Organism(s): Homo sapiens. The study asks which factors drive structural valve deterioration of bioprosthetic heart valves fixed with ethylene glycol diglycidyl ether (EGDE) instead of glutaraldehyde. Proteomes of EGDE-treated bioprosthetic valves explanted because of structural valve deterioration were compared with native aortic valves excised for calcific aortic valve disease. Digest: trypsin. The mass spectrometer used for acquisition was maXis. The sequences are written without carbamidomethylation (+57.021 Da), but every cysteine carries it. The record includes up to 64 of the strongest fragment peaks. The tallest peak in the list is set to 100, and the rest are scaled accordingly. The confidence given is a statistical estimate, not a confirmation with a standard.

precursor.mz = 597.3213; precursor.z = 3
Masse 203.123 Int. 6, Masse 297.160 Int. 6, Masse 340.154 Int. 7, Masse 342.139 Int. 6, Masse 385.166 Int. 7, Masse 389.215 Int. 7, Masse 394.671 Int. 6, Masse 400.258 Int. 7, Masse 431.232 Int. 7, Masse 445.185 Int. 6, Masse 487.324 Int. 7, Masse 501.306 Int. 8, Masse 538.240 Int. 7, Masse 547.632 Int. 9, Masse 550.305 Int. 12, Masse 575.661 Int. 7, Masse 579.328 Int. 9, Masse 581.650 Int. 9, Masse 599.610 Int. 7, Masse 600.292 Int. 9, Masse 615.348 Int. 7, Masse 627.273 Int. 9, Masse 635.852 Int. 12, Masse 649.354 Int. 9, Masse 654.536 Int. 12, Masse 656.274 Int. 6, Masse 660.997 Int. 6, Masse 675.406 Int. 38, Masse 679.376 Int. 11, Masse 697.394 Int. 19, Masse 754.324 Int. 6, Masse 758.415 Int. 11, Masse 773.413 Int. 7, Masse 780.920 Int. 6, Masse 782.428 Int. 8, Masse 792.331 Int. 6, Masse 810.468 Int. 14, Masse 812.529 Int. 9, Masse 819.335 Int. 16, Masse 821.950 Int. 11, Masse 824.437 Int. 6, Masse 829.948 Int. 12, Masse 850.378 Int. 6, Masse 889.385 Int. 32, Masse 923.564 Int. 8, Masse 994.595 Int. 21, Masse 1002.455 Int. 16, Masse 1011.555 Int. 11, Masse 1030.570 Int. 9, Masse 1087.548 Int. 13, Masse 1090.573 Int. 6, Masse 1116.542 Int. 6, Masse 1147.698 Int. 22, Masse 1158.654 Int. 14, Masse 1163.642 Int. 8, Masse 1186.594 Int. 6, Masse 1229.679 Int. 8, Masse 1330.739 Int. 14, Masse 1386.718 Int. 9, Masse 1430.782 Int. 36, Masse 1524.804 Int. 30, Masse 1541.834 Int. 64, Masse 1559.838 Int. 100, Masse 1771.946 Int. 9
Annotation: no ion series assigned
Best hit: no reliable match